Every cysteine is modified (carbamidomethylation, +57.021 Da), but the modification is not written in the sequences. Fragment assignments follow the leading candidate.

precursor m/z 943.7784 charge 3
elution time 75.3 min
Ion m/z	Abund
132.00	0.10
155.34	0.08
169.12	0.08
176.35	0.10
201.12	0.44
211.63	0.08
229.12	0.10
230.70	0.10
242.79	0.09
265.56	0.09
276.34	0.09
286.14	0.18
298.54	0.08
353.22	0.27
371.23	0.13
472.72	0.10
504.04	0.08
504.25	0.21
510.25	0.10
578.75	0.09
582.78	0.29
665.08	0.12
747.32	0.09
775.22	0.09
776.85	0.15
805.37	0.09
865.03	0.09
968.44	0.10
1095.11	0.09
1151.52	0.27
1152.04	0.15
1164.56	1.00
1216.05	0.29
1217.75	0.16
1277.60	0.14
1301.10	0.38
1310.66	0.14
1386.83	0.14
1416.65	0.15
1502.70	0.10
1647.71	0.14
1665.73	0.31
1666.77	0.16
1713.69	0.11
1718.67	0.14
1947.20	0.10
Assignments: [(504.25, "y4"), (805.37, "y7"), (968.44, "y8"), (1164.56, "y10"), (582.78, "y10++"), (1151.52, "y19++"), (1216.05, "y20++"), (1301.10, "y22++"), (229.12, "b2"), (286.14, "b3"), (776.85, "b13++"), (1277.60, "b22++"), (510.25, "b5-H2O"), (201.12, "a2")]
Peptide candidates:
* EVGIEFMDMYSHLIPVYSVDPMEK [0.90]
Modifications: none
Calculated mass: 2828.3111 Da
Precursor mass error: +0.8 ppm
Explained intensity: 49%
From protein: Pre-mRNA-splicing factor spp42 (spp42, O14187)
Residues: 916-939

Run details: Source species: Schizosaccharomyces pombe. Proteolysis: trypsin. Fragmentation: HCD; instrument: LTQ Orbitrap Elite.